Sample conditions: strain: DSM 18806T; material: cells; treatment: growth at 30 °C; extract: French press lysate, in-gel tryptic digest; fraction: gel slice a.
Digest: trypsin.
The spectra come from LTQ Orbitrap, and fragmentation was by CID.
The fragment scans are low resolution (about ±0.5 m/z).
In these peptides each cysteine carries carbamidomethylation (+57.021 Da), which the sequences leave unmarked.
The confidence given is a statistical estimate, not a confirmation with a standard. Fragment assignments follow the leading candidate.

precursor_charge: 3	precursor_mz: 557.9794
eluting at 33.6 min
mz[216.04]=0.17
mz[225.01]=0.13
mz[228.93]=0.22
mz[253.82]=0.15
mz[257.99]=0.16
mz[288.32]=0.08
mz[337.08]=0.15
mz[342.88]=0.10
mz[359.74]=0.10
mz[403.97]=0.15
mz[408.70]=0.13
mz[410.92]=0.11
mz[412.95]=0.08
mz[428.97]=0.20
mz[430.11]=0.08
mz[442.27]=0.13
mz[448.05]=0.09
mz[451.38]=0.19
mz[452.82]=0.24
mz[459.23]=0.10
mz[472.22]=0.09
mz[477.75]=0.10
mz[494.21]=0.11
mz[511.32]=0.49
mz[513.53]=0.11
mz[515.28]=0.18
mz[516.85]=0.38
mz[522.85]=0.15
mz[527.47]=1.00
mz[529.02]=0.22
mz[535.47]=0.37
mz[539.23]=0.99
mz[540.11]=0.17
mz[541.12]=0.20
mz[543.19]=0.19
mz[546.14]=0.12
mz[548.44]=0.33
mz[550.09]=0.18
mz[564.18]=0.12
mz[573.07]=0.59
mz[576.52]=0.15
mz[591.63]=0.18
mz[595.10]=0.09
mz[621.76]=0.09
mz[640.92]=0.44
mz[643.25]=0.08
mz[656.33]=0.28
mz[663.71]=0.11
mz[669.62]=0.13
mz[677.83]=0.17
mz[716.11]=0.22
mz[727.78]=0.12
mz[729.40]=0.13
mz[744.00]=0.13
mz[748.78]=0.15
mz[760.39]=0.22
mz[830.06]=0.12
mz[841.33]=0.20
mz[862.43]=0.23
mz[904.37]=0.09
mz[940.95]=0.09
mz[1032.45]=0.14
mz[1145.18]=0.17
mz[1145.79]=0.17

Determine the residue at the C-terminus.
R, that is, arginine.

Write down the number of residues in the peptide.
Its length is 15 residues.

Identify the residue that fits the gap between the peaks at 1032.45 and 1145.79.
The interval measures 113.34 and matches leucine or isoleucine (L/I), residue mass 113.08.

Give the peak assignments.
527.47 [y5]; 428.97 [y8++ +TDI]; 729.40 [y13++]; 288.32 [b5++]; 408.70 [b7++ +QL]; 459.23 [b8++ +T]; 1032.45 [b9 +D]; 516.85 [b9++]; 1145.79 [b10 +I]; 573.07 [b10++]; 621.76 [b11++ +P]

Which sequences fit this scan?
TLGRFQLTDIPSAPR
Confidence: 0.99

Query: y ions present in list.
y5, y8 and y13.

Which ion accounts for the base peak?
What appears at m/z 527.47 is y5, namely the last 5 residues (PSAPR), charge 1+.